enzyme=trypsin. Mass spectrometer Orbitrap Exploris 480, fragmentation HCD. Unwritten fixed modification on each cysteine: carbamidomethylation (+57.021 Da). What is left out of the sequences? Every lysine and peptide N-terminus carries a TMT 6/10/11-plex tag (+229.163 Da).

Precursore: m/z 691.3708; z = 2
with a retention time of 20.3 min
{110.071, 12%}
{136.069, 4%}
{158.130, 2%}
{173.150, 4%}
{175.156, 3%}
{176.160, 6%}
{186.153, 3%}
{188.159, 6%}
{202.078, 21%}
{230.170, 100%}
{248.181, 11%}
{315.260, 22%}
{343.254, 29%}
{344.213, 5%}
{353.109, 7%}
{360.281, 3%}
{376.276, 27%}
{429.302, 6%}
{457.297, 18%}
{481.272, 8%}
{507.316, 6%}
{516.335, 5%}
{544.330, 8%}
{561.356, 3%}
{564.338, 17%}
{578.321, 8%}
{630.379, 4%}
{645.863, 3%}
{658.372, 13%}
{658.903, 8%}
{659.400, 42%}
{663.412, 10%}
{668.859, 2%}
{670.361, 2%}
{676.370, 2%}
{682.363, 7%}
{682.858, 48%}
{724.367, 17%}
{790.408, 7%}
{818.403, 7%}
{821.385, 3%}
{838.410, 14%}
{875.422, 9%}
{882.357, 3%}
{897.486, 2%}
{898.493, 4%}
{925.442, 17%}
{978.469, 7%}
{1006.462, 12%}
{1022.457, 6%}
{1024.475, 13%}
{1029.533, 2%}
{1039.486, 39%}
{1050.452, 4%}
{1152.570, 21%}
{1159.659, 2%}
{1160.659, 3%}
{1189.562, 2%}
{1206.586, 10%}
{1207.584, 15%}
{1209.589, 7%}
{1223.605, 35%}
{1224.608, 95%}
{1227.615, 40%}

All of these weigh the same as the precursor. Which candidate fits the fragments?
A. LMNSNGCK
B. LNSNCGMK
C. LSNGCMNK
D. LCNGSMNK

It is B, LNSNCGMK.

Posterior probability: 99%
Peak annotations: 230.170 [cleaved tag], 682.858 [p-NH3++], 1039.486 [y7+], 343.254 [b1+], 376.276 [y1+], 315.260 [a1+], 457.297 [b2+], 925.442 [y6+], 724.367 [y4+], 564.338 [y3+], 838.410 [y5+], 658.372 [b4+], 1006.462 [b7+], 875.422 [b6+], 544.330 [b3+], 682.363 [p-H2O++], 790.408 [a5+], 818.403 [b5+], 978.469 [a7+], 507.316 [y2+], 1022.457 [y7-NH3+], 429.302 [a2+], 516.335 [a3+], 630.379 [a4+], 821.385 [y5-NH3+]